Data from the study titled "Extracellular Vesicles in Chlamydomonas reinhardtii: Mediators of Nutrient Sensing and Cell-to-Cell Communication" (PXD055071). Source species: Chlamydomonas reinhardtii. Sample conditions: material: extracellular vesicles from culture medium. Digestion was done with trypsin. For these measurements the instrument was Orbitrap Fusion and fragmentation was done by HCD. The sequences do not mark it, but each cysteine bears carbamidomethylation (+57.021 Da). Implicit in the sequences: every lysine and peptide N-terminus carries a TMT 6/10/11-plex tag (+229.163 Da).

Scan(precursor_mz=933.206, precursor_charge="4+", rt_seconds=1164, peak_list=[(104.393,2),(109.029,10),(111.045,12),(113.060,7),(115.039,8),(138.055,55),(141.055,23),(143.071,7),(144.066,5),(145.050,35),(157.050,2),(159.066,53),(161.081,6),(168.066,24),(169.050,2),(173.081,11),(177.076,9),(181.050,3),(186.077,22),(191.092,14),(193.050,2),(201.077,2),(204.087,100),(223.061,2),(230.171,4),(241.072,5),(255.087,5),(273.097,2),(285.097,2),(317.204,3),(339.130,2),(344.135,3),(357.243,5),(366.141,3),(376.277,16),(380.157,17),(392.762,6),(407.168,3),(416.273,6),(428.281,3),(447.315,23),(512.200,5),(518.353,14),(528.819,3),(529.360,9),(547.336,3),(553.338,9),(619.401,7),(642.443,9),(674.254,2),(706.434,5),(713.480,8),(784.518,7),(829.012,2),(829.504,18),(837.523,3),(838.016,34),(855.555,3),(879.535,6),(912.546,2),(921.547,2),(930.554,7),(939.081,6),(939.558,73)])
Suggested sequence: SVIIAAAN[Glycan:HexNAc7Hex3Fuc1]STAAK as its M+1 isotope
ID confidence: good, 90%
Modifications: an N-glycan of composition HexNAc7Hex3Fuc1 on N8; Chemical formula: C148[13C]8H264N24[15N]2O76; Calculated mass: 3727.7802 Da; Backbone bonds with an ion: 12 of 12; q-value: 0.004
Fragment matches: y1 +K 376.28 | y2 +A 447.32 | y3 +A 518.35 | y4 +T 619.40 | y5 +S 706.43 | b1 +S 317.20 | b2 +V 416.27 | b3 +I 529.36 | b4 +I 642.44 | b5 +A 713.48 | b6 +A 784.52 | b7 +A 855.56 | HexNAc fragment 138.06 | HexNAc fragment 144.07 | HexNAc-2H2O 168.07 | HexNAc-H2O 186.08 | HexNAc 204.09 | HexHexNAc 366.14 | HexHexNAcFuc 512.20 | Y0²⁺ 838.02 | Y1²⁺ 939.56 | intact tag 230.17